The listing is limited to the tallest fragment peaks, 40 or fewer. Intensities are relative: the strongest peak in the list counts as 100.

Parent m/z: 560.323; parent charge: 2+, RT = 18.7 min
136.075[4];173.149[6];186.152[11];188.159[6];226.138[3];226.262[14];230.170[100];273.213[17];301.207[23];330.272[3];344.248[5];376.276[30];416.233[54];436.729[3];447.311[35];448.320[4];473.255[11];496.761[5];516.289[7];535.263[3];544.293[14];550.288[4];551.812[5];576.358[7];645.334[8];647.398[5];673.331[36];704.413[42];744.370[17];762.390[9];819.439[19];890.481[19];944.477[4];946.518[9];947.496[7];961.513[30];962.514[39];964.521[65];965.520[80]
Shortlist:
#1 [+229.1629]-ADGAEAK[+229.1629]	0.99
Protein match: Myosin-9 (MYH9, P35579)
Annotation:
whole tag 230.170
a1 273.213
b1 301.207
y1 376.276
b2 416.233
y2 447.311
b3 473.255
b4 544.293
precursor-NH3++ 551.812
y3 576.358
y4 647.398
b5 673.331
y5 704.413
b6 744.370
y6 819.439

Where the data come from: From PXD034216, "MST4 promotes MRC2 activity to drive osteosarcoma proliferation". This sample is of Homo sapiens origin. Protein cleavage by trypsin. Setup: Orbitrap Fusion, HCD.